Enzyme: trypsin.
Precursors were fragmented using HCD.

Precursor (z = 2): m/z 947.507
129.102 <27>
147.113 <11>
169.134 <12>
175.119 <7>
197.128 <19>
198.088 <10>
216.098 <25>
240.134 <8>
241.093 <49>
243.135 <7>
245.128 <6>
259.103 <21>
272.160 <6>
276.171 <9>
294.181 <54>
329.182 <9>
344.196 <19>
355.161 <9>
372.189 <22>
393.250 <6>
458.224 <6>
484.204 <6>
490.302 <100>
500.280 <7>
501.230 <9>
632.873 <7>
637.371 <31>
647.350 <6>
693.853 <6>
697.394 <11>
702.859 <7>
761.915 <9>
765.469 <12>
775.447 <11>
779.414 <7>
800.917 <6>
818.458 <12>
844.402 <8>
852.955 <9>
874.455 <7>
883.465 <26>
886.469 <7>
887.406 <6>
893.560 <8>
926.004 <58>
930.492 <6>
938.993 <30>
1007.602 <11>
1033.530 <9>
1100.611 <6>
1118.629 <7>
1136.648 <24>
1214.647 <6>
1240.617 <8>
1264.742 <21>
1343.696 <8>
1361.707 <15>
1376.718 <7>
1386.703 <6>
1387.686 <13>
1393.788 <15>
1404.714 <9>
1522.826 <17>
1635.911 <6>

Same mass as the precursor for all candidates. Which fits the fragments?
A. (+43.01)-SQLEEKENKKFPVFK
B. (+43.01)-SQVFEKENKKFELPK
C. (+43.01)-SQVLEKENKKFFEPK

Option A.

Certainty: 99%
Interpreted peaks:
mz,ion
129.102,y1-H2O
147.113,y1
169.134,int(PV-CO)
197.128,int(PV)
241.093,b2-H2O
243.135,int(LE)
245.128,int(FP)
259.103,b2
276.171,y2-H2O
294.181,y2
344.196,a3
355.161,b3-NH3
372.189,b3
393.250,y3
484.204,b4-NH3
490.302,y4
500.280,int(KENK)
501.230,b4
632.873,y10^2
637.371,y5
693.853,b11-H2O^2
697.394,y11^2
702.859,b11^2
761.915,y12^2
765.469,y6
800.917,b13^2
818.458,y13^2
874.455,b14^2
887.406,b7
893.560,y7
938.993,precursor-NH3^2
1007.602,y8
1118.629,y9-H2O
1136.648,y9
1240.617,b10-NH3
1264.742,y10
1376.718,a11
1386.703,b11-H2O
1387.686,b11-NH3
1393.788,y11
1404.714,b11
1522.826,y12
1635.911,y13